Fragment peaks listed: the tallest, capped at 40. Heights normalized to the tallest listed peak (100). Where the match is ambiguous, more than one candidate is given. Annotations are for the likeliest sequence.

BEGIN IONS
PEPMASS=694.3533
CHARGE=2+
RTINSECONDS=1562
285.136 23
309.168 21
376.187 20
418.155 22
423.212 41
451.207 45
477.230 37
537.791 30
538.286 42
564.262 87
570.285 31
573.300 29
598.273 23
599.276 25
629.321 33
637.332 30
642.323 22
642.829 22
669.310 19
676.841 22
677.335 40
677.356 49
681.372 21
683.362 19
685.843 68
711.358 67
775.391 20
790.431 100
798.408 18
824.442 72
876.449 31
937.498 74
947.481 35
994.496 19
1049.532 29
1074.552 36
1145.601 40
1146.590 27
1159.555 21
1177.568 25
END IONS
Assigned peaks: 376.187 y_3 +NDK, 477.230 y_4 +T, 564.262 y_5 +S, 677.356 y_6 +L, 790.431 y_7 +L, 937.498 y_8 +F, 1074.552 y_9 +H, 537.791 y_9^2+, 1145.601 y_10 +A, 573.300 y_10^2+, 451.207 b_4, 598.273 b_5 +F, 711.358 b_6 +L, 824.442 b_7 +L, 994.496 b_9-H2O, 423.212 a_4, 683.362 a_6, 685.843 p-NH3^2+, 285.136 internal HF, 418.155 internal STND
Top candidate: [Carbamidomethyl]-NAAHFLLSTNDK
Assignment confidence: 45%
Alternative assignments: n/a
Neutral mass: 1386.692 Da

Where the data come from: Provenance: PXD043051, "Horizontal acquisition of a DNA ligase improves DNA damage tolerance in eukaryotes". The sample analysed here came from Adineta vaga. Sample conditions: material: whole animal soluble protein extract. Digest: trypsin. The instrument was timsTOF Pro.